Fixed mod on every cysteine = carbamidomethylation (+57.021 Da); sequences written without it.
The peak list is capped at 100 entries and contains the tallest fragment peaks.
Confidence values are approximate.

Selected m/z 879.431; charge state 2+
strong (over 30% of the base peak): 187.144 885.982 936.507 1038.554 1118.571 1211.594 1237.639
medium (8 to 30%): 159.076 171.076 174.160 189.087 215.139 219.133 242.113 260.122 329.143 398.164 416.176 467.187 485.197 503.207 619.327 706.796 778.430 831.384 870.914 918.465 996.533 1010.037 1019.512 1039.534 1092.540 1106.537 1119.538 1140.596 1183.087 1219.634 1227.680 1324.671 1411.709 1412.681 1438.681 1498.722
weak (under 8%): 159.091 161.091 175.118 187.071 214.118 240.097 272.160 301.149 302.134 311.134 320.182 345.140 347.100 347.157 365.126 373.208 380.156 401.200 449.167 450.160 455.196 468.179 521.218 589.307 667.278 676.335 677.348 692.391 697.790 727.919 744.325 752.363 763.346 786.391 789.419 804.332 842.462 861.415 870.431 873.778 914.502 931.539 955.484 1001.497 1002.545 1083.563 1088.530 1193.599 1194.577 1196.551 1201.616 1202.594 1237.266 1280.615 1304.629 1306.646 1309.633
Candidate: SATSSSPGSPLHSLETSL, probability 70%; or SATSSSPGSPIHSLETSL, probability 30%
These differ only by I and L, which have the same mass.
Precursor neutral mass: 1756.847 Da
Fragment annotation for the leading candidate: y12 (1237.639) | b4-H2O (329.143) | y13 (1324.671) | y9 (996.533) | b2 (159.076) | y14 (1411.709) | y2 (219.133) | b6-H2O (503.207) | y12^2+ (619.327) | b3 (260.122) | b5-H2O (416.176) | b15 (1438.681) | y11 (1140.596) | y12-H2O (1219.634) | y15 (1498.722) | b3-H2O (242.113) | precursor-NH3^2+ (870.914) | y7 (786.391) | PGSPLH internal (589.307) | b4 (347.157) | b14 (1309.633) | y3 (320.182) | y10 (1083.563) | b6 (521.218) | b9-H2O (744.325) | y13-H2O (1306.646) | b13 (1196.551) | precursor-H2O^2+ (870.431)
Apparently also in the isolation window: TLGECGFTSQTARPQAPATVGLAFR/3 at m/z 879.44, with y1 (175.118) | b2 (215.139) | b3 (272.160) | b4 (401.200) | y9 (931.539) | y12 (1227.680)

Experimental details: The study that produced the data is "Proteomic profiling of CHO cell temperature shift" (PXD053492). Source species: Cricetulus griseus. The sample: strain: CHO-K1 (monoclonal antibody producing); material: cells; medium: SFM-II; treatment: temperature shift to 31 °C. Digestion enzyme: trypsin. Precursors were fragmented using HCD; instrument: Orbitrap Eclipse.